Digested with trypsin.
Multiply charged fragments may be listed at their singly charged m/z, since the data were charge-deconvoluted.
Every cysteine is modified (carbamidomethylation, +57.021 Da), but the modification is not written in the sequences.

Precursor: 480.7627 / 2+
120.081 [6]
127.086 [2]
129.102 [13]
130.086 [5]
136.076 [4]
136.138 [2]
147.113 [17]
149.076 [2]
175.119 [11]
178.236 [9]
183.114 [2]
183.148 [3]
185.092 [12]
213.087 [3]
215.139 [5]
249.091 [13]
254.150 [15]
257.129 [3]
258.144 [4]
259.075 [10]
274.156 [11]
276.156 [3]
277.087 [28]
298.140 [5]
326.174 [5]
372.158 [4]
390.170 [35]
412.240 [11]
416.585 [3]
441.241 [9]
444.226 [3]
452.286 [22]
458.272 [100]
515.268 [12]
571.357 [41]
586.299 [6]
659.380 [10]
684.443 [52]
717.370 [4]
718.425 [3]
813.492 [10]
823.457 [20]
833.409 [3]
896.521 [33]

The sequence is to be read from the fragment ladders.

The precursor at m/z 480.7627 with charge 2+ has a neutral mass of 959.511 Da.

Starting from water plus a proton (19.018), the y series reads from the C-terminus:
y1 175.119: +156.101 = R
y ion 458.272: +283.153 = residues left unassigned
y ion 571.357: +113.085 = L/I
y ion 684.443: +113.086 = L/I
y ion 813.492: +129.049 = E
MH+ - last y ion: 147.03 = M(+15.99)

b ladder (N-terminus first), start = proton (1.007):
b2 277.087: +276.080 = a gap that may be E + M(+15.99) (this step gives no order)
b3 390.170: +113.083 = L/I

Putting the steps together: M(+15.99)ELL{283.153}R. This is not a full sequence. Each L may be isoleucine.

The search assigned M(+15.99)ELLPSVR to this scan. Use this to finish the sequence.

283.153 = PSV (calculated 283.153)
The whole peptide comes to 959.511 Da, against 959.511 measured.

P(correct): 99%
Explained peaks: 175.119 is y1, 185.092 is internal PS, 213.087 is b2-CH4SO, 249.091 is a2, 259.075 is b2-H2O, 277.087 is b2, 326.174 is b3-CH4SO, 372.158 is b3-H2O, 390.170 is b3, 458.272 is y4, 571.357 is y5, 684.443 is y6, 813.492 is y7